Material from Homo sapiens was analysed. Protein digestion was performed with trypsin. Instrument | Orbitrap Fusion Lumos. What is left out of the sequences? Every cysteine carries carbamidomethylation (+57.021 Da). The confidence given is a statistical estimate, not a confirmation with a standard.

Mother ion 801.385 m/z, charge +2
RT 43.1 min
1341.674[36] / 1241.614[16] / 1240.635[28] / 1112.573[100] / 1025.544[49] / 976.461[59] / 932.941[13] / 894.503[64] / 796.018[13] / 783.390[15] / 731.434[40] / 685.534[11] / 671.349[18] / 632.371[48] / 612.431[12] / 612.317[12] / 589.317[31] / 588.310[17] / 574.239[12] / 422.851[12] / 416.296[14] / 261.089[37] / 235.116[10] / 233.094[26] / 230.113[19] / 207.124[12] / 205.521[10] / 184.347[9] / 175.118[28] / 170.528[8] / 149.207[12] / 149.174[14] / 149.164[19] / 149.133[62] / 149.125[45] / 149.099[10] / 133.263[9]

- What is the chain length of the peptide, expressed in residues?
  13 residues.

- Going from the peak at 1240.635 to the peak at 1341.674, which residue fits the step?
  Observed difference: 101.039. Matching residue: threonine (T). Residue mass: 101.048.

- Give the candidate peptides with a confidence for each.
  1. METQSMYVSELKR (99%)

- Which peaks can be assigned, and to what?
  175.12 (y1) | 230.11 (int. TQ) | 233.09 (a2) | 261.09 (b2) | 416.30 (y3) | 632.37 (y5) | 671.35 (y11++) | 731.43 (y6) | 894.50 (y7) | 1025.54 (y8) | 1112.57 (y9) | 1240.64 (y10) | 1341.67 (y11)

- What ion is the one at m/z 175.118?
  m/z 175.118 corresponds to y1, i.e. the last residue (R), charge 1+.

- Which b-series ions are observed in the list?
  b2.